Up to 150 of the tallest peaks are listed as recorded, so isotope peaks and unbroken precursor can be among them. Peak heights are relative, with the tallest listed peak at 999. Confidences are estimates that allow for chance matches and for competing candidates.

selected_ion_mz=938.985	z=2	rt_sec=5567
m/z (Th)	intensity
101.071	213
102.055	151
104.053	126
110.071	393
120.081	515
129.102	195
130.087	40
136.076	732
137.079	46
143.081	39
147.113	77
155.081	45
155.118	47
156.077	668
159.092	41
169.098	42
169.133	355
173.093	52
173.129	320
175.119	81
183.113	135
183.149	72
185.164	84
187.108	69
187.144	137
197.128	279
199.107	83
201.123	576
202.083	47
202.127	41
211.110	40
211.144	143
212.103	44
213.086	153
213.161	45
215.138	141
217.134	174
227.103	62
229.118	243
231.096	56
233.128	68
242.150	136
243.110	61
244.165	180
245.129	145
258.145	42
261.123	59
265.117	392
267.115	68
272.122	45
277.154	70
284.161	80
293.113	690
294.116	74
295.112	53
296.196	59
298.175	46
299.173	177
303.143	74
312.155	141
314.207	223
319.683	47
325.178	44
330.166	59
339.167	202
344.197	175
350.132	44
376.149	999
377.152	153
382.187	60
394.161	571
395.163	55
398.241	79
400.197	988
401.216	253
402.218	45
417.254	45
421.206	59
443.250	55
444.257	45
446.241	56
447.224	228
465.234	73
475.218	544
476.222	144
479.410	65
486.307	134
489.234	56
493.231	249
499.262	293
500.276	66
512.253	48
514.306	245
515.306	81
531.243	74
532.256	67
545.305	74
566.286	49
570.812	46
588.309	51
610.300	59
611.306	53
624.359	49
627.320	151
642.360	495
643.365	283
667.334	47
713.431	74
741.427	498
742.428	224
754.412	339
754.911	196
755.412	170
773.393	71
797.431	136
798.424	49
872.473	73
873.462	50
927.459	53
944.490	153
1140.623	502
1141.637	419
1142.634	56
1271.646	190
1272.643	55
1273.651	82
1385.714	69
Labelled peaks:
156.077 → y1+
303.143 → y2+
400.197 → y3+
499.262 → y4+
627.320 → y5+
797.431 → y7+
944.490 → y8+
1140.623 → y10+
570.812 → y10++
1271.646 → y11+
293.113 → b2+
394.161 → b3+
493.231 → b4+
382.187 → y3-H2O+
610.300 → y5-NH3+
927.459 → y8-NH3+
376.149 → b3-H2O+
475.218 → b4-H2O+
588.309 → b5-H2O+
265.117 → a2+
465.234 → a4+
169.133 → int. PV-CO
173.129 → int. TV-CO
183.113 → int. TV-H2O
185.164 → int. VI-CO
197.128 → int. PV
201.123 → int. TV
213.086 → int. ET-H2O
213.161 → int. VI
231.096 → int. ET
242.150 → int. IQ
245.129 → int. IM
296.196 → int. TVI-H2O
299.173 → int. GIQ
312.155 → int. ETV-H2O
314.207 → int. TVI
330.166 → int. ETV
344.197 → int. VIM
398.241 → int. GIQV
401.216 → int. PVFG
443.250 → int. ETVI
446.241 → int. FGIQ
642.360 → int. PVFGIQ
101.071 → Q immonium
102.055 → E immonium
104.053 → M immonium
110.071 → H immonium
120.081 → F immonium
136.076 → Y immonium
137.079 → Y immonium isotope
202.127 → int. TV isotope
294.116 → b2+ isotope
377.152 → b3-H2O+ isotope
395.163 → b3+ isotope
402.218 → int. PVFG isotope
476.222 → b4-H2O+ isotope
643.365 → int. PVFGIQ isotope
1272.643 → y11+ isotope
1273.651 → y11+ 2nd isotope
Interpretation: YETVIMPVFGIQVPFH
Chance of being right: 99%
Other possibilities: none
Modified residues: none
Theoretical neutral mass: 1875.9593 Da
Share of listed intensity explained: 67%
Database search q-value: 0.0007
Specificity: one end was not made by the enzyme
Residues whose order the peaks leave open: Y1-E2, P7-V8, G10-I11

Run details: This one is from Drosophila melanogaster. Digestion enzyme: trypsin. Instrument: Q Exactive, HCD.